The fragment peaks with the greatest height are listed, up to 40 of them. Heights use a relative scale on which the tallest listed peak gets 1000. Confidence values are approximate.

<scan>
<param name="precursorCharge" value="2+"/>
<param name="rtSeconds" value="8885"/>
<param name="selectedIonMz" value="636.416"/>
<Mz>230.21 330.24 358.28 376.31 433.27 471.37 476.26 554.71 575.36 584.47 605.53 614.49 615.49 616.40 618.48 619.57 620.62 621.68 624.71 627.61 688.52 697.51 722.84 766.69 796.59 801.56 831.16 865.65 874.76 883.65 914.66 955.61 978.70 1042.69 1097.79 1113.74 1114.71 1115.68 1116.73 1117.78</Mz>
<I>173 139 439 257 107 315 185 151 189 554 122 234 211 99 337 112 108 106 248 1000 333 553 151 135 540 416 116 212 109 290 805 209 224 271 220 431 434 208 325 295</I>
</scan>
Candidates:
1) (+229.16)-QLLLVSLTR (0.99)
PTMs: a TMT 6/10/11-plex tag on the N-terminus
Intensity explained: 56%
Bond coverage: 7 of 8
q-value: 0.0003
Marked peaks:
m/z 476.26: y4
m/z 575.36: y5
m/z 688.52: y6
m/z 801.56: y7
m/z 914.66: y8
m/z 358.28: b1
m/z 471.37: b2
m/z 584.47: b3
m/z 697.51: b4
m/z 796.59: b5
m/z 883.65: b6
m/z 1097.79: b8
m/z 865.65: b6-18
m/z 978.70: b7-18
m/z 330.24: a1
m/z 627.61: prec-18^2+

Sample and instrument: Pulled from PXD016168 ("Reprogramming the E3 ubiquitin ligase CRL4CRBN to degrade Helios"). This sample is of Homo sapiens origin. Experimental condition: run type: fraction series; strain: Jurkat; material: cells; health: T-cell acute lymphoblastic leukemia cell line; time: 4 hours; tmt channels: vehicle (DMSO) x3, ALV1 1 µM, ALV2 1 µM; fraction: 10. Digestion of the proteins employed trypsin. Instrument: Orbitrap Fusion Lumos; fragmentation: CID. Fragment masses are of low resolution, good to about 0.5 m/z.